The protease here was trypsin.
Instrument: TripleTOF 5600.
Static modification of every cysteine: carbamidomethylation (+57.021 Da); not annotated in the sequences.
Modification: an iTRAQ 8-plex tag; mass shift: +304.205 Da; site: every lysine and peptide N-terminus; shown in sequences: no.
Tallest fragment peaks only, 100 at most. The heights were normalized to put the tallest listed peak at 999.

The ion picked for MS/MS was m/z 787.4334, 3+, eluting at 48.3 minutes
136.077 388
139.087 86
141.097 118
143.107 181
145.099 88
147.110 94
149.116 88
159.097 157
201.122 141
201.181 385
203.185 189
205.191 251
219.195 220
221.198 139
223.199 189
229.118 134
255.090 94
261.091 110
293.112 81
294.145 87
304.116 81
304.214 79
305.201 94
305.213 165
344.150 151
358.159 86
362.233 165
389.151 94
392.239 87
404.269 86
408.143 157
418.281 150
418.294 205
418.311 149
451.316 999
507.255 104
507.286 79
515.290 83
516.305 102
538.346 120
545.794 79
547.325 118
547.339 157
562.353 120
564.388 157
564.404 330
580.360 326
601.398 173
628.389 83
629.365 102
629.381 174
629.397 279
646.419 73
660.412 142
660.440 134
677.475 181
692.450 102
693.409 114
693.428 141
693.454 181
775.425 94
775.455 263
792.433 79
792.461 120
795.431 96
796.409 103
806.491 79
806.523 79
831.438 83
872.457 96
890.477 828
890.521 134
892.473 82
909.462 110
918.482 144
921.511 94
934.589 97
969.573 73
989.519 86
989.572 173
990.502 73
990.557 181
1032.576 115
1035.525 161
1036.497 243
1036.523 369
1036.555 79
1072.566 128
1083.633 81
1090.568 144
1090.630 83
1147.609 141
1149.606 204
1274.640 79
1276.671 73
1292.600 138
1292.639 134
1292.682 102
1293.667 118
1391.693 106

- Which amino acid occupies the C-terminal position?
  Residue: lysine (K).

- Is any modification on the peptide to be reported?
  No, there is none to report.

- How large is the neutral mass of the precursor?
  Using (m/z − 1.00728) × 3, the mass is 2359.278 Da.

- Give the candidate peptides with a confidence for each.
  GPGIYEDLQNYILEK
Certainty: 0.99
Other possibilities: -

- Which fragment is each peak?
  136.077: immonium Y
305.213: tag ion
358.159: int. EDL
362.233: b1
451.316: y1
516.305: b3
562.353: y2-H2O
580.360: y2
601.398: a4
629.397: b4
693.454: y3
792.461: b5
806.523: y4
921.511: b6
1036.523: b7
1083.633: y6
1149.606: b8
1391.693: b10

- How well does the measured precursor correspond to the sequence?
  With a calculated m/z of 787.4368, the error comes to -4.3 ppm.

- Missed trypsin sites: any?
  No missed cleavages.

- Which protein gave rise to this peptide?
  Thioredoxin domain-containing protein (TMX4, A0ABI7XD23), residues 123 to 137.